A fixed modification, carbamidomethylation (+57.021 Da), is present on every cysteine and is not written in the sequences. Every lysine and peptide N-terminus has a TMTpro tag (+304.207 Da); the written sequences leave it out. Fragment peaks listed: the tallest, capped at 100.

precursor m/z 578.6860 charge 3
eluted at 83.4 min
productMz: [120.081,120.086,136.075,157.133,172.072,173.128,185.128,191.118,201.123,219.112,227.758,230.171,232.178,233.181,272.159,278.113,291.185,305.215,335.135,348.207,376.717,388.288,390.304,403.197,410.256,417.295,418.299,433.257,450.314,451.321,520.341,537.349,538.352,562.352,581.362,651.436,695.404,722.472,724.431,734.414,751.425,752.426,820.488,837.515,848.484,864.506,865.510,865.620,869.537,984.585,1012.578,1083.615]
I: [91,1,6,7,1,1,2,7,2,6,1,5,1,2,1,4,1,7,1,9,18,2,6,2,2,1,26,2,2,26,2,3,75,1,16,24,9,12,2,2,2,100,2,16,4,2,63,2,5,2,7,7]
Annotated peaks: 752.43 (b4), 120.08 (immonium F), 538.35 (y2), 865.51 (b5), 418.30 (b1), 451.32 (y1), 651.44 (y3), 837.52 (a5), 581.36 (b2), 722.47 (y4), 695.40 (b3), 1012.58 (b6), 191.12 (FA-CO internal), 1083.62 (b7), 157.13 (AI-CO internal), 305.22 (intact tag), 390.30 (a1), 219.11 (FA internal), 136.08 (immonium Y), 869.54 (y5), 848.48 (b5-NH3), 278.11 (YN internal), 734.41 (b4-H2O), 724.43 (a4), 201.12 (IS internal), 520.34 (y2-H2O), 185.13 (AI internal), 984.59 (a6), 172.07 (NG internal), 173.13 (IS-CO internal), 272.16 (AIS internal), 335.14 (YNG internal)
Leading candidate: IYNGLFAISK 0.99
Modified residues: only the fixed ones
Precursor error: -0.6 ppm
Intensity explained: 90%
Protein: Kinesin-like protein KIF14 (KIF14, Q15058)
Protein positions: 1274-1283
Measured neutral mass: 1733.036 Da
Order not fixed by the main ion series: none

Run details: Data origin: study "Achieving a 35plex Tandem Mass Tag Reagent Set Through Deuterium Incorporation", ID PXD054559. The sample comes from Homo sapiens. Experimental condition: material: cells. Protein cleavage by trypsin. The fragments were produced by HCD.